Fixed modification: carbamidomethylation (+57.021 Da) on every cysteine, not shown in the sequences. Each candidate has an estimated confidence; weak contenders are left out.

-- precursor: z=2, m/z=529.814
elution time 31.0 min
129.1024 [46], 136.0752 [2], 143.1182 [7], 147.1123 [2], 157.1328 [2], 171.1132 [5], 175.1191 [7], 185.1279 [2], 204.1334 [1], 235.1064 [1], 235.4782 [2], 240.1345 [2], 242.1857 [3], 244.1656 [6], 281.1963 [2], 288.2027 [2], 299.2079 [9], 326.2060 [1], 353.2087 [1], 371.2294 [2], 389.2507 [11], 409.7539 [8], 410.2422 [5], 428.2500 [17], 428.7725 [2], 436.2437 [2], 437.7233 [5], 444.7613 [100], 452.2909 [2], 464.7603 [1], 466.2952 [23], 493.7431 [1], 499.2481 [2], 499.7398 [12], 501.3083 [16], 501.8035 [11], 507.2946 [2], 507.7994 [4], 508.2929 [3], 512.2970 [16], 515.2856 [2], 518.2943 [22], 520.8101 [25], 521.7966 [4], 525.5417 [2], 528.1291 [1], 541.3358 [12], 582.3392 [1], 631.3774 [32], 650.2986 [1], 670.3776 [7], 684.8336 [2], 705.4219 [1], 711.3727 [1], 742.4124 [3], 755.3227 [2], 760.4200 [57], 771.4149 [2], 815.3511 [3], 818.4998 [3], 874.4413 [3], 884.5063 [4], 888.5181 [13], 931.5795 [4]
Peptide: GLKELETLR
Match confidence: almost certain, 99%
Other contenders: none close
Elemental formula: C46H83N13O15; Monoisotopic mass: 1057.6132 Da; Order not fixed by the main ion series: none
Assignments: 143.12 a2+, 171.11 b2+, 175.12 y1+, 242.19 int. LK, 281.20 b3-H2O+, 288.20 y2+, 299.21 b3+, 371.23 int. LKE, 389.25 y3+, 410.24 b4-H2O+, 428.25 b4+, 436.24 y7-NH3++, 444.76 y7++, 501.31 y8++, 518.29 y4+, 520.81 prec-H2O++, 541.34 b5+, 631.38 y5+, 670.38 b6+, 742.41 y6-H2O+, 760.42 y6+, 884.51 b8+, 888.52 y7+

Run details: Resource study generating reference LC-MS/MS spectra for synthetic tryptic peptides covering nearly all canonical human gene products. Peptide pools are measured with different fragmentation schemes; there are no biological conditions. Sample details: run type: standard. Fragmented by HCD. The peptides are synthetic standards.